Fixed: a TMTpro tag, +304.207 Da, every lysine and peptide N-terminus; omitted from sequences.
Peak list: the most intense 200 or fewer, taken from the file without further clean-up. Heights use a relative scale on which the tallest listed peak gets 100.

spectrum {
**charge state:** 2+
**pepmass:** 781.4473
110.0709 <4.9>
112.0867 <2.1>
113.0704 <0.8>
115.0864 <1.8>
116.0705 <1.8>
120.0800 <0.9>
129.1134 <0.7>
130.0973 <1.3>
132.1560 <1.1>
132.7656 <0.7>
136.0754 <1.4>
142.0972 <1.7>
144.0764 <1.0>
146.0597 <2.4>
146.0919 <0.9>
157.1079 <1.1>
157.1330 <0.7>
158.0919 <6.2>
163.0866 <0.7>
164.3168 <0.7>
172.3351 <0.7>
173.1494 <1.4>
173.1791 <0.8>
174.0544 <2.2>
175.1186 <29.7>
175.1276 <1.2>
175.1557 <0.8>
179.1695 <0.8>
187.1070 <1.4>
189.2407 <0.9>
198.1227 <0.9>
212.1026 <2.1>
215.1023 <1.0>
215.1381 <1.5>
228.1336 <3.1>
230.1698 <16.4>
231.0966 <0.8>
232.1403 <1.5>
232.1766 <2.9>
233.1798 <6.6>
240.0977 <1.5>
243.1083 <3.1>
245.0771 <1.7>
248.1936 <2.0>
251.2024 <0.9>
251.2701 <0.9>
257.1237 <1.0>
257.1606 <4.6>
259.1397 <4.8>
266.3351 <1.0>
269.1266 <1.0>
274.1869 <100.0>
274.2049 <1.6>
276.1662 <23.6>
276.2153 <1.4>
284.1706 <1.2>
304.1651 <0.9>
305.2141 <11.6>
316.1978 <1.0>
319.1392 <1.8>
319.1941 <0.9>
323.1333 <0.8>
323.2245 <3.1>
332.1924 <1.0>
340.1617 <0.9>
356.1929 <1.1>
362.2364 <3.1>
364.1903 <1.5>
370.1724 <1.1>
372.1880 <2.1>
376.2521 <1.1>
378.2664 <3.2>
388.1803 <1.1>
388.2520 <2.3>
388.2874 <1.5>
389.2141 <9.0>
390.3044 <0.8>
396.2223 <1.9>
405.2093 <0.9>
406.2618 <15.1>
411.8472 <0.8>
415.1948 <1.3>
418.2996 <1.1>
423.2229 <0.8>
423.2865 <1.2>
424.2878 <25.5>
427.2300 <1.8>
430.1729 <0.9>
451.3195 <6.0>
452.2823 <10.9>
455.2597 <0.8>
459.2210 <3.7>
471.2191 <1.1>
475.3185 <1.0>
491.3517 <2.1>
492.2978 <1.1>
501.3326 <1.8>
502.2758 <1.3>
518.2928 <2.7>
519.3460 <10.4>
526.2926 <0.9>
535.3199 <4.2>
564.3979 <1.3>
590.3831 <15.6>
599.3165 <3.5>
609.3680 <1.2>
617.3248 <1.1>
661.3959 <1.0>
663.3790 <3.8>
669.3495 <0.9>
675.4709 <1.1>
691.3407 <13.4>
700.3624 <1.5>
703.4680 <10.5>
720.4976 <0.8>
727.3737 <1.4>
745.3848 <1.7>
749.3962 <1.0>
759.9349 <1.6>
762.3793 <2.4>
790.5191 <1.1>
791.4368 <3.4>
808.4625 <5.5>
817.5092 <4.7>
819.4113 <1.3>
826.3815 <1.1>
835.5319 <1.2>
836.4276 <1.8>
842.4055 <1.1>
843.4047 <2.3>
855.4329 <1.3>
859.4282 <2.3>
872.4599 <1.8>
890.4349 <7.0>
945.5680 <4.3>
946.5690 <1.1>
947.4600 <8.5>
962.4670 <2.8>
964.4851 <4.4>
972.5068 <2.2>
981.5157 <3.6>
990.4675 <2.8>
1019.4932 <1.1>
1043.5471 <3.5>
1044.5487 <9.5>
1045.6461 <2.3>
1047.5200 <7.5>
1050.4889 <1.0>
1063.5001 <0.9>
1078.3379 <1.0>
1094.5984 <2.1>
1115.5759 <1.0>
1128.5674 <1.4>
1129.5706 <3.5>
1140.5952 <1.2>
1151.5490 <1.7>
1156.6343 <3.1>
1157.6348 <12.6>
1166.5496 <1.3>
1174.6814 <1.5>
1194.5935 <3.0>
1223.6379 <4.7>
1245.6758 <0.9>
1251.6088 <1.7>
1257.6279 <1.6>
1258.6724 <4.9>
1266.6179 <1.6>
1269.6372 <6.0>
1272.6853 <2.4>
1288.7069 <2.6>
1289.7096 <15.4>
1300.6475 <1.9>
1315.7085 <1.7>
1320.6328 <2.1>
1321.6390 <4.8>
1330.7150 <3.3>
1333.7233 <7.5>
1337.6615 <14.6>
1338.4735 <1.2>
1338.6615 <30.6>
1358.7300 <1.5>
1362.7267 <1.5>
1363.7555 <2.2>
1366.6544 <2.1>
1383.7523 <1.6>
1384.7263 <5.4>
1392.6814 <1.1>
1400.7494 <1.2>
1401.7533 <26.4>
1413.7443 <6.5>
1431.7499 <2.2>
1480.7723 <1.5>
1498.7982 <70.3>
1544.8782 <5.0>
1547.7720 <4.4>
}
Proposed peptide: TIALNQVEDVR
Chance of being right: 0.99
Modified residues: only the fixed ones; Chemical formula: C61[13C]7H117N17[15N]2O22; Theoretical neutral mass: 1560.8796 Da; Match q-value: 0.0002; From protein: Mitochondrial import inner membrane translocase subunit TIM50 (Timm50, Q9D880); Position in protein: 285-295
Interpreted peaks:
175.12  y1
274.19  y2
389.21  y3
617.32  y5
745.38  y6
859.43  y7
972.51  y8
1043.55  y9
1156.63  y10
406.26  b1
519.35  b2
590.38  b3
703.47  b4
817.51  b5
945.57  b6
1288.71  b9
157.11  y1-H2O
158.09  y1-NH3
257.16  y2-NH3
372.19  y3-NH3
599.32  y5-H2O
727.37  y6-H2O
364.19  y6-H2O²⁺
842.41  y7-NH3
501.33  b2-H2O
378.27  a1
491.35  a2
675.47  a4
356.19  int(LNQ)
427.23  int(ALNQ)
455.26  int(LNQV)
471.22  int(NQVE)
112.09  imm(R-NH3)
129.11  imm(R)
305.21  whole tag
946.57  b6+i

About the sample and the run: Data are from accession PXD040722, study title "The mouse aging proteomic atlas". Species: Mus musculus. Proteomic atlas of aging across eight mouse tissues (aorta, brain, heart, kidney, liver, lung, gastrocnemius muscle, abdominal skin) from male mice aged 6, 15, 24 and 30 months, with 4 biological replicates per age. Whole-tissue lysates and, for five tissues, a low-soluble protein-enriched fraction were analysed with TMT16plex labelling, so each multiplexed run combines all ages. The sample was digested using trypsin. Spectra from Orbitrap Fusion Lumos.